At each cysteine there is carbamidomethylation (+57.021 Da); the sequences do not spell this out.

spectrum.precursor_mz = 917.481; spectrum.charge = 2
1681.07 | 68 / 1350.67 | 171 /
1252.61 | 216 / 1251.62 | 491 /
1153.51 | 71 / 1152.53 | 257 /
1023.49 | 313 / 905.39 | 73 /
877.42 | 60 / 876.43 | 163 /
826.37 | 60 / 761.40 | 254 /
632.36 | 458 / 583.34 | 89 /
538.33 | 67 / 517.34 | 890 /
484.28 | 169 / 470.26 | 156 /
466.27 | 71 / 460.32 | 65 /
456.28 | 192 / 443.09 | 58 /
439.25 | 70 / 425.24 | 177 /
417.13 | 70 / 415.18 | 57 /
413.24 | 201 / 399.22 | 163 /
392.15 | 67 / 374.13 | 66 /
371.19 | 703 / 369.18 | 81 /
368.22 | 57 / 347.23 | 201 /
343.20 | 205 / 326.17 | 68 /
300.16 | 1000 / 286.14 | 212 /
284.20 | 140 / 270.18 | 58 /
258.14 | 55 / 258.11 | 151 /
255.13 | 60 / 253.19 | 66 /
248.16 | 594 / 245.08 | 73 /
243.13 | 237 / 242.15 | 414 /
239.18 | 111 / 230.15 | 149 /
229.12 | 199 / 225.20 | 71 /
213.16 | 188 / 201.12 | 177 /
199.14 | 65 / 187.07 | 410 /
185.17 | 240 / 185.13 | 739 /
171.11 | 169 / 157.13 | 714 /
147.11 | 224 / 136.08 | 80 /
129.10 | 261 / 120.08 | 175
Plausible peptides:
  ALGELVVEFDEN(+0.98)GLVTK | near certain, 99%
Modifications: deamidation on N12; Formula: C82H132N18O29; Calculated mass: 1832.9408 Da; Explained intensity: 85%; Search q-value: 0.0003; Measured neutral mass: 1832.947 Da; Residues whose order the peaks leave open: A1-L2
Explained peaks: internal LGE (300.16), y5 (517.34), b2 (185.13), a2 (157.13), b4 (371.19), y2 (248.16), y11 (1251.62), y6 (632.36), b3 (242.15), internal GE (187.07), y9 (1023.49), y1-H2O (129.10), y10 (1152.53), y7 (761.40), internal LV-CO (185.17), internal EL (243.13), y1 (147.11), internal N(+0.98)GL (286.14), a4 (343.20), y3 (347.23), internal LGEL (413.24), internal VE (229.12), a5 (456.28), internal LV (213.16), internal VT (201.12), imm. F (120.08), y12 (1350.67), b5 (484.28), internal LG (171.11), internal GELV (399.22), y8 (876.43), y2-H2O (230.15), b6 (583.34), internal DE (245.08), b5-H2O (466.27), internal DEN(+0.98)G (417.13), internal EFD (392.15), internal EFD-H2O (374.13), y4 (460.32), internal VV (199.14), internal GLV (270.18), internal EN(+0.98)GL (415.18)

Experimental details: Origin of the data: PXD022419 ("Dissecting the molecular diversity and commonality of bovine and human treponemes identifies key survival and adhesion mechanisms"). Sample details: material: cell pellet. Digestion protease: trypsin. The mass spectrometer used for acquisition was Q Exactive.